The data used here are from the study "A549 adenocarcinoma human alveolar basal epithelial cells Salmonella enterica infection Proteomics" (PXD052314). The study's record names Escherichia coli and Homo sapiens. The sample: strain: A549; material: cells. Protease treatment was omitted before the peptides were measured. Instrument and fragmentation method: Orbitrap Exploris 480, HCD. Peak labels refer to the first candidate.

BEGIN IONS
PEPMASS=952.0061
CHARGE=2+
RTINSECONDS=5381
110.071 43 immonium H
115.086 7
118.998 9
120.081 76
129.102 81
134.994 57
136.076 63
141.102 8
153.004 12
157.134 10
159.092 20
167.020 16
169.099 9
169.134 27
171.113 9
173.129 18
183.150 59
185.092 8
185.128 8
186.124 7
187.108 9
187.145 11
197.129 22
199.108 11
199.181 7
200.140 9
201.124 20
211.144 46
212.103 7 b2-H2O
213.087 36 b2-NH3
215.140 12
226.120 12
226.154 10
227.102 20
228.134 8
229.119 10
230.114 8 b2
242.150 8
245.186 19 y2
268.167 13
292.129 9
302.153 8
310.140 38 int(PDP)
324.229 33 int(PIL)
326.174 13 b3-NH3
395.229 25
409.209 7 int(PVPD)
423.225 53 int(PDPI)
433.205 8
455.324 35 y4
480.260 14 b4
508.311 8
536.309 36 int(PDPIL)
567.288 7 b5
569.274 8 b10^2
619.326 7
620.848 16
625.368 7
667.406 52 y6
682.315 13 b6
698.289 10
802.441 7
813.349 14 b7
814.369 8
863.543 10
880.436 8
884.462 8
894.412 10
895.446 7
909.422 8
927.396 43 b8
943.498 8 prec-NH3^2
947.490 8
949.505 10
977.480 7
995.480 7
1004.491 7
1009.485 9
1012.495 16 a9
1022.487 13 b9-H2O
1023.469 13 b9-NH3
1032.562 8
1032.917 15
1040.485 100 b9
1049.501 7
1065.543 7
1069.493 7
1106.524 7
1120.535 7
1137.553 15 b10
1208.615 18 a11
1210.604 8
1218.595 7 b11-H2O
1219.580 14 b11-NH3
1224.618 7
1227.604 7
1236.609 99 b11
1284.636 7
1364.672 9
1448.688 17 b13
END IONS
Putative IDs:
1. TQIHSDMNLPVPDPILL | confident
Modifications: none | Chemical formula: C85H139N21O26S | Calculated mass: 1901.9921 Da | Explained intensity: 43% | Cleavages seen: 11 of 16 | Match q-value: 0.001 | Species: Homo sapiens | Neutral mass: 1901.998 Da | Residues whose order the peaks leave open: T1-Q2, I3-H4, P12-D13, P14-I15